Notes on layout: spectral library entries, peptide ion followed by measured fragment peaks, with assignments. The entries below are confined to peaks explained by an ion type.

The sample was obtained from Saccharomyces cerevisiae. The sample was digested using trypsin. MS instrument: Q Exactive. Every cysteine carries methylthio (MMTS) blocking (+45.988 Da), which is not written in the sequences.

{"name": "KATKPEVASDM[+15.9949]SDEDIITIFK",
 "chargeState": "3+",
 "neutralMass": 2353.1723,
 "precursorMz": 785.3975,
 "masses": [187.144, 197.128, 199.108, 200.139, 201.122, 215.138, 227.102, 229.118, 230.150, 258.144, 261.159, 263.068, 276.170, 294.181, 301.186, 326.171, 407.263, 429.282, 505.765, 508.314, 514.278, 621.396, 734.483, 754.442, 825.480, 849.507, 912.510, 978.551, 1027.546, 1093.579, 1180.607],
 "heights": [43, 10, 10, 9, 11, 27, 27, 14, 25, 8, 14, 9, 8, 100, 10, 26, 37, 39, 9, 81, 13, 48, 14, 32, 35, 57, 11, 50, 41, 54, 66],
 "label": ["int(IT-CO)", "int(IT-H2O)", "int(PE-CO)", "b2", "int(EV-CO)", "int(IT)", "int(PE)", "int(EV)", "int(TK)", "int(VAS)", "int(IF)", "int(DM[+15.9949])", "y2-H2O", "y2", "b3", "int(PEV)", "y3", "b4", "b10-NH3(2+)", "y4", "b10(2+)", "y5", "y6", "b7", "b8", "y7", "b9", "y8", "b10", "y9", "y10"]}
Chance of being right: 99%

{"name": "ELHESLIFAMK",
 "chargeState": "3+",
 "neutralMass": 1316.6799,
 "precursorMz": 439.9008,
 "masses": [102.056, 104.053, 110.071, 120.081, 129.102, 130.086, 147.112, 183.112, 201.123, 215.139, 219.112, 243.134, 278.152, 349.190, 362.180, 380.192, 467.224, 496.258, 578.253, 596.269, 609.340, 691.339],
 "heights": [15, 17, 31, 100, 65, 28, 55, 6, 9, 33, 8, 5, 26, 26, 7, 8, 22, 39, 37, 6, 7, 20],
 "label": ["a1", "M immonium", "H immonium", "F immonium", "y1-H2O", "y1-NH3", "y1", "int(SL-H2O)", "int(SL)", "a2", "int(FA)", "b2", "y2", "y3", "b3-H2O", "b3", "int(LHES)", "y4", "b5-H2O", "b5", "y5", "b6-H2O"]}
Chance of being right: 99%